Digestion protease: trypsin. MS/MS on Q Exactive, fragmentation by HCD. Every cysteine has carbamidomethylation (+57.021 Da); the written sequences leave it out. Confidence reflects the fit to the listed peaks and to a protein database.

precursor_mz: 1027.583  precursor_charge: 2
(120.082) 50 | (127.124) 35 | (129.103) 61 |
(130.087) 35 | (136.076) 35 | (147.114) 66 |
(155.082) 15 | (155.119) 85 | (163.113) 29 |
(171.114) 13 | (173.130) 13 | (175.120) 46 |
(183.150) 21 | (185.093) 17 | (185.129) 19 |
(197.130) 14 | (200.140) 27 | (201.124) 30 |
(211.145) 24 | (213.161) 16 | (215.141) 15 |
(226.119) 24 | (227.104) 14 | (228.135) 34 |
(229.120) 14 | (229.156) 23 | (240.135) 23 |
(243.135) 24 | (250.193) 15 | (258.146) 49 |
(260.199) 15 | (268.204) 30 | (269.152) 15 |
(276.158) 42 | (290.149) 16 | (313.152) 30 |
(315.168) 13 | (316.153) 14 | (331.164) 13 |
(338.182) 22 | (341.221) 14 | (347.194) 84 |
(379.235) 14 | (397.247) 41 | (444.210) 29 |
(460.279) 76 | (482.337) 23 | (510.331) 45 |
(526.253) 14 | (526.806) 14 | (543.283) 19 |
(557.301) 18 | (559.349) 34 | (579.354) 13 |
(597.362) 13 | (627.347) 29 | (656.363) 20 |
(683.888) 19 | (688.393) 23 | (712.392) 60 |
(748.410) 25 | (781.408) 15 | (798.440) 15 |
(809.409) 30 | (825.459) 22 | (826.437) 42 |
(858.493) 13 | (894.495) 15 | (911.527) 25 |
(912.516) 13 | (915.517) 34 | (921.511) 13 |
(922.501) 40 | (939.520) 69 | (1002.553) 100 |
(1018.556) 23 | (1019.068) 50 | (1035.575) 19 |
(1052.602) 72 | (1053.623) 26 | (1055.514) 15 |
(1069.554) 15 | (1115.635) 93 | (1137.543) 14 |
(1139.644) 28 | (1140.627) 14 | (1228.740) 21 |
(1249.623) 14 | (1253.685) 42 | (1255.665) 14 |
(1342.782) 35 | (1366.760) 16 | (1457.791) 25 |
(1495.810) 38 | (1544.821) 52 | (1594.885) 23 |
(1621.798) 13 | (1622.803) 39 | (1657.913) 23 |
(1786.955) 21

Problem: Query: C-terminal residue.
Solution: Lysine, K.

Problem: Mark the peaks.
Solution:
* 127.124 = a1
* 129.103 = y1-H2O
* 130.087 = y1-NH3
* 147.114 = y1
* 155.119 = b1
* 171.114 = GL internal
* 173.130 = LS-CO internal
* 185.129 = LA internal
* 200.140 = NI-CO internal
* 201.124 = LS internal
* 213.161 = VL internal
* 215.141 = LE-CO internal
* 228.135 = NI internal
* 229.120 = EV internal
* 243.135 = LE internal
* 250.193 = b2-H2O
* 258.146 = y2-H2O
* 268.204 = b2
* 276.158 = y2
* 315.168 = ISGG internal
* 316.153 = LSD internal
* 341.221 = NII internal
* 347.194 = y3
* 379.235 = b3-H2O
* 397.247 = b3
* 460.279 = y4
* 482.337 = a4
* 510.331 = b4
* 526.806 = b9^2+
* 559.349 = y5
* 579.354 = b5-H2O
* 597.362 = b5
* 627.347 = b12^2+
* 683.888 = b13^2+
* 688.393 = y6
* 712.392 = b6
* 748.410 = b14^2+
* 798.440 = a7
* 809.409 = b7-NH3
* 826.437 = b7
* 858.493 = y8
* 911.527 = a8
* 915.517 = y9
* 921.511 = b8-H2O
* 922.501 = b8-NH3
* 939.520 = b8
* 1002.553 = y10
* 1019.068 = p-NH3^2+
* 1035.575 = b9-NH3
* 1052.602 = b9
* 1115.635 = y11
* 1139.644 = b10
* 1253.685 = b12
* 1342.782 = y13
* 1366.760 = b13
* 1457.791 = y14
* 1495.810 = b14
* 1544.821 = y15
* 1594.885 = b15
* 1657.913 = y16
* 1786.955 = y17

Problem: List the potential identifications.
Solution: {"(+26)-KLELSDNIISGGLEVLAEK": "strong"}

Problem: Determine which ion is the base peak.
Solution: The peak at m/z 1002.553 is the ion y10, which here means the last 10 residues (SGGLEVLAEK), charge 1+.

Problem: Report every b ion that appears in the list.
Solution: b1, b2, b3, b4, b5, b6, b7, b8, b9, b10, b12, b13, b14 and b15.